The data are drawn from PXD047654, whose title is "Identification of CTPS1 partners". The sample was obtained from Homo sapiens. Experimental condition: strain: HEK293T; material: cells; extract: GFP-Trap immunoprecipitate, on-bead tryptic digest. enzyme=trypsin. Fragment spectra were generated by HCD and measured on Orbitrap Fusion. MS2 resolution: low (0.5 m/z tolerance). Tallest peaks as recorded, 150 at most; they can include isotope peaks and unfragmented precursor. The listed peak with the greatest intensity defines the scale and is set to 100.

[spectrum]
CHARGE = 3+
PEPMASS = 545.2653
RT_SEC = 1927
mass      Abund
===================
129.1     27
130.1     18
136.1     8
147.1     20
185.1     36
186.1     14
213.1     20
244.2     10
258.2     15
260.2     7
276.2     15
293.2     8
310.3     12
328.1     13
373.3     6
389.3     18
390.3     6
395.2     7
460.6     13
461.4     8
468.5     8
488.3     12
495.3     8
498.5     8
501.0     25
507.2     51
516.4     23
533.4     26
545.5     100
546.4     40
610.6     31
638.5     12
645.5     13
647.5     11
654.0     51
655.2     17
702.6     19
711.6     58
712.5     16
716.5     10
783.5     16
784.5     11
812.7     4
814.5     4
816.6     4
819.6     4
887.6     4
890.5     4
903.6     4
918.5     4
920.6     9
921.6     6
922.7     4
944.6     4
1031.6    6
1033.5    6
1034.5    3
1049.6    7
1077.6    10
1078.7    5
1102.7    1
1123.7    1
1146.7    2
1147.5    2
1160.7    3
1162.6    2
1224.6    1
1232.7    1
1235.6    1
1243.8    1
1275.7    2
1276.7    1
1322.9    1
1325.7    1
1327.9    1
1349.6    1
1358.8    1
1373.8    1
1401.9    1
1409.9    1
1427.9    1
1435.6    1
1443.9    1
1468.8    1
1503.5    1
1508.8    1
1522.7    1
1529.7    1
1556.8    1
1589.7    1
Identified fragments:
ion	m/z
y1	147.1
y2	260.2
y4	460.6
y9^2+	495.3
b2	258.2
b4	516.4
b5	645.5
b7	903.6
b11	1275.7
b11^2+	638.5
y1-H2O	129.1
a4	488.3
b11 isotope	1276.7
Best candidate: KEEEEEEEAATVIK, confident, 99%
Modified residues: none
Theoretical neutral mass: 1632.7730 Da
Share of listed intensity explained: 16%
Protein: Tubby-related protein 1 (TULP1, O00294)
Species: Homo sapiens
Residues whose order the peaks leave open: K1-E2, E8-A10